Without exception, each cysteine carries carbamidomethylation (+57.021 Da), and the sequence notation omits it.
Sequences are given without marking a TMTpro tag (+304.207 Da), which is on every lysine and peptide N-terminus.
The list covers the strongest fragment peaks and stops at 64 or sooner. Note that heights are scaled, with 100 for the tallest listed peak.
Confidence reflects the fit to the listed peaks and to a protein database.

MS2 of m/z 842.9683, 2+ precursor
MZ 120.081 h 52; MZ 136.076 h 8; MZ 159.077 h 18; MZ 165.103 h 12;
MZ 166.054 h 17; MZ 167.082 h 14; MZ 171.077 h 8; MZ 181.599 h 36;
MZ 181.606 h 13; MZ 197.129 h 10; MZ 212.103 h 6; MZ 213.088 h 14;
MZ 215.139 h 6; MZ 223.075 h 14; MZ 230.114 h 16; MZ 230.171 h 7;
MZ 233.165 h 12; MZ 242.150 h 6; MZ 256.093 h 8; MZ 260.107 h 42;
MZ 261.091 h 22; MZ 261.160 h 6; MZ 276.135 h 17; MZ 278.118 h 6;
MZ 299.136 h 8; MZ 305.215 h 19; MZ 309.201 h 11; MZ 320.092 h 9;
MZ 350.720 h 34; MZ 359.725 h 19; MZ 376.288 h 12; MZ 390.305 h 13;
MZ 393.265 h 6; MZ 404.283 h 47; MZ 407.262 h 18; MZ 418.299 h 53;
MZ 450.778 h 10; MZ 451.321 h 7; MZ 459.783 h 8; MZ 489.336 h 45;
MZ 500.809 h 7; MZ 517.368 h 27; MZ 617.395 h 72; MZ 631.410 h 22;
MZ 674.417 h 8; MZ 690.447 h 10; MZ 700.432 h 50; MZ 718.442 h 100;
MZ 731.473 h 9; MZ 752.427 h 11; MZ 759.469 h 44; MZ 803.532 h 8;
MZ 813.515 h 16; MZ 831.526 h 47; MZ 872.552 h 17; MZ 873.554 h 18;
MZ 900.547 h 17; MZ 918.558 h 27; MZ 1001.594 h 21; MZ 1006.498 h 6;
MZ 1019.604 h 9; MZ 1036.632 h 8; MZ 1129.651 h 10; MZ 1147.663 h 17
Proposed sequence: LAQTLSTQLFQM
How sure: 99%
Elemental formula: C69[13C]7H126N16[15N]2O22S
Theoretical neutral mass: 1683.9190 Da
Precursor mass error: +1.8 ppm
Explained intensity: 58%
Cleavages seen: 9 of 11
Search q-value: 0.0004
Measured neutral mass: 1683.922 Da
Peptide ends: one end was not made by the enzyme
Peak labels: 278.118 [y2], 418.299 [b1], 489.336 [b2], 617.395 [b3], 718.442 [b4], 831.526 [b5], 918.558 [b6], 1019.604 [b7], 1147.663 [b8], 260.107 [y2-H2O], 261.091 [y2-NH3], 700.432 [b4-H2O], 813.515 [b5-H2O], 900.547 [b6-H2O], 1001.594 [b7-H2O], 1129.651 [b8-H2O], 390.305 [a1], 690.447 [a4], 803.532 [a5], 197.129 [TL-H2O internal], 212.103 [QT-H2O internal], 215.139 [TL internal], 230.114 [QT internal], 233.165 [LF-CO internal], 242.150 [QL internal], 261.160 [LF internal], 276.135 [FQ internal], 120.081 [imm. F], 305.215 [cleaved tag]

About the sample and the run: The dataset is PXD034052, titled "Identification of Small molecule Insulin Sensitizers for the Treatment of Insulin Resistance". Taxon: Mus musculus. Sample conditions: multiplex: pooled TMTpro-16plex channels of mixed experimental conditions. Digestion was done with trypsin. Acquisition details: instrument Orbitrap Eclipse, fragmentation HCD.